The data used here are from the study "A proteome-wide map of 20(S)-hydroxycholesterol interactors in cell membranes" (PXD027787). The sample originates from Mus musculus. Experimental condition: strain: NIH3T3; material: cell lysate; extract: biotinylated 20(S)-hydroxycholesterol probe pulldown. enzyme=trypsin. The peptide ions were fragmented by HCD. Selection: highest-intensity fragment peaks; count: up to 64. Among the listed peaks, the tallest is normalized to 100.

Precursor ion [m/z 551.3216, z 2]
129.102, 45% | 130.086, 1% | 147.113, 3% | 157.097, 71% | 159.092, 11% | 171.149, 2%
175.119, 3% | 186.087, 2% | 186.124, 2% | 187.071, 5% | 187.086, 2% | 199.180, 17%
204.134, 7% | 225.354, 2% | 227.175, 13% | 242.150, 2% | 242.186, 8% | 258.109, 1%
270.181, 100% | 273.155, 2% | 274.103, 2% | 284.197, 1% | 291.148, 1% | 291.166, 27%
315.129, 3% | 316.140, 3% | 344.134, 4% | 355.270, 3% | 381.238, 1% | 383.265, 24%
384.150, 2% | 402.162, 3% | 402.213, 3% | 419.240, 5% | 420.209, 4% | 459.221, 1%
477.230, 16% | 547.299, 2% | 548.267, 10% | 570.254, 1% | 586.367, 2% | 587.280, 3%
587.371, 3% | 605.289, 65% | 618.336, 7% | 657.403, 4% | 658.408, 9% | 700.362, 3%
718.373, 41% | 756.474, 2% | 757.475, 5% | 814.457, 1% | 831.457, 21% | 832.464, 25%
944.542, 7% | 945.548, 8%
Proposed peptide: (carb)-IILTAQPFR
ID confidence: fairly high
Modified residues: carbamylation on the N-terminus
Molecular formula: C51H84N14O13
Calculated mass: 1100.6342 Da
Precursor error: -5.1 ppm
Matched intensity: 54%
Cleavages seen: 7 of 8
Source protein: Neutral alpha-glucosidase AB (Ganab, Q8BHN3)
Species: Mus musculus
Order not shown by the fragments: P7-F8
Fragment matches: 129.102 -> a1; 157.097 -> b1; 175.119 -> y1; 199.180 -> internal IL-CO; 227.175 -> internal IL; 242.186 -> a2; 270.181 -> b2; 355.270 -> a3; 383.265 -> b3; 402.213 -> y3-NH3; 419.240 -> y3; 547.299 -> y4; 618.336 -> y5; 814.457 -> y7-H2O; 832.464 -> y7; 945.548 -> y8